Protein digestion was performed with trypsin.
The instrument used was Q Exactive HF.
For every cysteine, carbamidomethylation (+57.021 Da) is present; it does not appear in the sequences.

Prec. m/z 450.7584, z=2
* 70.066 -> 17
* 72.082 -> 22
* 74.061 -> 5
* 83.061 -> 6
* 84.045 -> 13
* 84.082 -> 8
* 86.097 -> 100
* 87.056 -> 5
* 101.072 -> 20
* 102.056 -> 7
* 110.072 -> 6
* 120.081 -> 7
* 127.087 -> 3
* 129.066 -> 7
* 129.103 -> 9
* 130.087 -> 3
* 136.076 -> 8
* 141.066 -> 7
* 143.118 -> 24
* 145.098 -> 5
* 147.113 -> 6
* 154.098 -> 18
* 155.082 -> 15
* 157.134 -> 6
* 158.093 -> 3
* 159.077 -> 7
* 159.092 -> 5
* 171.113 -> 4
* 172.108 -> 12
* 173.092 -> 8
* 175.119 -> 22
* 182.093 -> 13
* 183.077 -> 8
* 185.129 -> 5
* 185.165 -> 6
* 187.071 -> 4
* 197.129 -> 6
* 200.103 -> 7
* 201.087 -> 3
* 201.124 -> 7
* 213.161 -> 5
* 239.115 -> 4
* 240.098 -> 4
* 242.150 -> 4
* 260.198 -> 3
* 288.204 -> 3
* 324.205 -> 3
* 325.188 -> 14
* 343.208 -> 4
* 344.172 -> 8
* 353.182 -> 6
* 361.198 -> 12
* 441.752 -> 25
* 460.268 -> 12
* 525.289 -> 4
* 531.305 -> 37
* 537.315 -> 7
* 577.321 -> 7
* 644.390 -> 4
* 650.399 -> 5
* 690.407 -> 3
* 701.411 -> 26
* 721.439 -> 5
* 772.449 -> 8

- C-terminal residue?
  It is arginine (R).

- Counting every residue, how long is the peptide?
  It has 8 residues.

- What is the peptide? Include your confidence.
    QAGIAVWR (very strong, 99%)

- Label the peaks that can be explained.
  86.097 L/I immonium, 531.305 y4, 701.411 y6, 441.752 precursor-H2O++, 143.118 internal GI-CO, 175.119 y1, 72.082 V immonium, 101.072 a1, 84.045 Q-NH3 immonium, 182.093 b2-H2O, 361.198 y2, 460.268 y3, 172.108 a2, 772.449 y7, 344.172 y2-NH3, 183.077 b2-NH3, 129.066 internal AG, 200.103 b2, 353.182 b4-NH3, 157.134 internal IA-CO, 159.092 W immonium, 185.129 internal IA, 240.098 b3-NH3, 171.113 internal GI, 644.390 y5, 239.115 b3-H2O, 242.150 internal AGI, 158.093 y1-NH3

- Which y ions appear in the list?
  y1, y2, y3, y4, y5, y6 and y7.

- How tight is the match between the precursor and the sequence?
  Error +5.0 ppm vs. calculated m/z 450.7561.

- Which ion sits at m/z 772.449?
  The annotation at m/z 772.449 is y7, which stands for the last 7 residues (AGIAVWR), charge 1+.

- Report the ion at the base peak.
  What appears at m/z 86.097 is L/I immonium, namely the immonium ion of leucine or isoleucine.